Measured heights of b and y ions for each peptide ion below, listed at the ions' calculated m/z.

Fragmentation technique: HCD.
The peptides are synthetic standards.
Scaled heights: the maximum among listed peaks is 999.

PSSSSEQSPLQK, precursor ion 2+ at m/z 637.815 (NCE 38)
    485.308; I=999 y_4+
    185.092; I=472 b_2+
    1177.570; I=414 y_11+
    572.340; I=410 y_5+
    1090.537; I=329 y_10+
    147.113; I=264 y_1+
    275.171; I=255 y_2+
    1003.505; I=172 y_9+
    916.473; I=163 y_8+
    790.321; I=124 b_8+
    700.399; I=118 y_6+
    829.441; I=96 y_7+
    272.124; I=81 b_3+
    388.255; I=81 y_3+
    703.289; I=73 b_7+
    359.156; I=66 b_4+
    1000.458; I=58 b_10+
    575.231; I=52 b_6+

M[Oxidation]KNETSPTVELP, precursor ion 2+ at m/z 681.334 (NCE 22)
    567.261; I=999 b_10++
    623.803; I=873 b_11++
    1133.514; I=294 b_10+
    1246.598; I=248 b_11+
    116.071; I=233 y_1+
    229.155; I=164 y_2+
    707.303; I=86 b_6+
    1004.472; I=84 b_9+
    502.740; I=82 b_9++
    655.366; I=49 y_6+
    620.271; I=41 b_5+
    358.197; I=36 y_3+
    742.398; I=16 y_7+
    453.205; I=13 b_8++
    276.138; I=12 b_2+
    905.403; I=11 b_8+

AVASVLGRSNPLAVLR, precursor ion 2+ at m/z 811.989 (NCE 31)
    175.119; I=999 y_1+
    955.532; I=397 b_10+
    869.520; I=389 y_8+
    1448.858; I=384 b_15+
    1236.706; I=261 b_13+
    1335.774; I=254 b_14+
    618.857; I=247 b_13++
    171.113; I=245 b_2+
    668.445; I=232 y_6+
    583.338; I=207 b_12++
    329.182; I=187 b_4+
    754.457; I=180 b_8+
    782.488; I=157 y_7+
    242.150; I=140 b_3+
    1165.669; I=135 b_12+
    526.796; I=128 b_11++
    478.270; I=119 b_10++
    428.250; I=74 b_5+
    387.271; I=71 y_3+
    598.367; I=67 y_11++
    288.203; I=65 y_2+
    458.309; I=55 y_4+

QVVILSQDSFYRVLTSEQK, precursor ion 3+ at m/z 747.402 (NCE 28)
    844.418; I=999 y_14++
    1007.036; I=892 y_17++
    900.960; I=838 y_15++
    957.502; I=598 y_16++
    228.134; I=248 b_2+
    327.203; I=156 b_3+
    679.359; I=147 y_11++
    800.902; I=145 y_13++
    147.113; I=91 y_1+
    736.873; I=42 y_12++
    275.171; I=41 y_2+
    592.294; I=40 y_5+
    440.287; I=37 b_4+
    491.246; I=30 y_4+

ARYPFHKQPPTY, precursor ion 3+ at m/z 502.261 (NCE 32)
    514.775; I=999 b_8++
    182.081; I=938 y_1+
    563.301; I=686 b_9++
    635.330; I=562 b_5+
    477.234; I=469 y_4+
    391.209; I=423 b_3+
    772.389; I=419 b_6+
    450.746; I=399 b_7++
    662.352; I=365 b_11++
    1028.542; I=355 b_8+
    605.293; I=208 y_5+
    386.698; I=161 b_6++
    380.182; I=148 y_3+
    900.484; I=126 b_7+
    228.146; I=110 b_2+
    611.828; I=70 b_10++
    733.388; I=64 y_6+
    435.727; I=58 y_7++
    870.447; I=43 y_7+
    367.198; I=31 y_6++
    244.634; I=27 b_4++

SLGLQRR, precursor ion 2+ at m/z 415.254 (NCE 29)
    175.119; I=999 y_1+
    201.123; I=716 b_2+
    629.384; I=611 y_5+
    258.145; I=541 b_3+
    315.196; I=535 y_5++
    371.738; I=290 y_6++
    655.389; I=286 b_6+
    371.229; I=169 b_4+
    459.279; I=154 y_3+
    286.685; I=62 y_4++
    572.363; I=49 y_4+
    331.220; I=36 y_2+

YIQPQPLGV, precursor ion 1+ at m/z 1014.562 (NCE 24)
    610.356; I=999 y_6+
    385.245; I=241 y_4+
    630.325; I=233 b_5+
    405.213; I=174 b_3+
    738.414; I=108 y_7+
    840.461; I=105 b_7+
    897.483; I=56 b_8+
    502.266; I=16 b_4+
    277.155; I=15 b_2+
    727.377; I=15 b_6+
    513.303; I=12 y_5+
    851.499; I=3 y_8+
    288.192; I=2 y_3+